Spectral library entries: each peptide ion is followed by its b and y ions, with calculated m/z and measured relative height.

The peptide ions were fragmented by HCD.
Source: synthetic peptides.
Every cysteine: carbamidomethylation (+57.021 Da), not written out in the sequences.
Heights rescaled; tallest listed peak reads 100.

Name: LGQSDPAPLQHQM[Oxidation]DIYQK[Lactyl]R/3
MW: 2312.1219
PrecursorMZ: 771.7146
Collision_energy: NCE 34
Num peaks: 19
171.113 19 b2
175.119 45 y1
299.171 32 b3
375.235 11 y2
501.230 16 b5
503.294 8 y3
653.814 16 y9 2+
666.357 28 y4
779.441 33 y5
822.912 100 y12 2+
858.430 21 y13 2+
894.468 15 y6
906.957 88 y14 2+
964.470 10 y15 2+
1007.986 12 y16 2+
1041.503 14 y7
1169.562 19 y8
1306.621 28 y9
1434.679 11 y10

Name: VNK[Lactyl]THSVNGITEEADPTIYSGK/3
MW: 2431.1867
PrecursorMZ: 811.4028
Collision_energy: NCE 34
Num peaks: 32
147.113 7 y1
204.134 11 y2
214.119 8 b2
258.145 2 b4 2+
291.166 27 y3
383.211 12 y7 2+
414.235 9 b3
454.230 49 y4
476.746 3 b8 2+
505.257 14 b9 2+
515.282 3 b4
567.314 12 y5
612.323 6 b11 2+
652.341 11 b5
668.361 14 y6
676.844 2 b12 2+
739.373 16 b6
741.365 3 b13 2+
765.414 100 y7
838.442 14 b7
880.441 34 y8
951.478 37 y9
952.485 30 b8
1009.506 57 b9
1080.521 24 y10
1122.590 28 b10
1209.563 11 y11
1223.638 6 b11
1310.611 21 y12
1352.680 3 b12
1552.760 2 b14
1667.787 3 b15

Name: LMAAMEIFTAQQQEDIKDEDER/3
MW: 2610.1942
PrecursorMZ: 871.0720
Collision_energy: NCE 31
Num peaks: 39
175.119 34 y1
245.132 100 b2
304.162 79 y2
316.169 88 b3
332.133 18 y5 2+
387.206 40 b4
396.180 7 y6 2+
419.188 8 y3
518.247 3 b5
548.231 25 y4
638.786 11 y10 2+
647.289 11 b6
663.258 24 y5
766.845 8 y12 2+
791.353 38 y6
802.363 22 y13 2+
852.887 46 y14 2+
904.437 20 y7
907.442 1 b8
926.421 45 y15 2+
982.963 26 y16 2+
1008.489 3 b9
1019.464 24 y8
1032.492 1 b18 2+
1047.485 13 y17 2+
1079.526 7 b10
1113.005 6 y18 2+
1148.507 24 y9
1148.524 24 y19 2+
1154.527 1 b20 2+
1184.042 11 y20 2+
1207.585 3 b11
1249.562 2 y21 2+
1276.565 18 y10
1404.624 11 y11
1532.682 2 y12
1704.767 1 y14
1820.856 1 b16
1851.836 3 y15

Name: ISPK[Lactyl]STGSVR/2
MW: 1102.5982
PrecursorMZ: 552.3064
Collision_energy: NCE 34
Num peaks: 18
175.119 4 y1
201.123 7 b2
274.187 1 y2
298.176 8 b3
361.219 1 y3
403.722 2 y7 2+
418.241 3 y4
452.248 100 y8 2+
465.251 1 b9 2+
495.764 7 y9 2+
498.292 1 b4
519.289 6 y5
585.324 1 b5
606.321 34 y6
806.437 16 y7
903.489 39 y8
929.494 1 b9
990.521 3 y9

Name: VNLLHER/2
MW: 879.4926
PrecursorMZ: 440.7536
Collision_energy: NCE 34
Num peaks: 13
175.119 50 y1
214.119 80 b2
277.656 9 y4 2+
304.162 20 y2
327.203 15 b3
334.198 11 y5 2+
391.219 13 y6 2+
440.287 1 b4
441.220 95 y3
554.305 100 y4
577.346 1 b5
667.389 83 y5
781.432 74 y6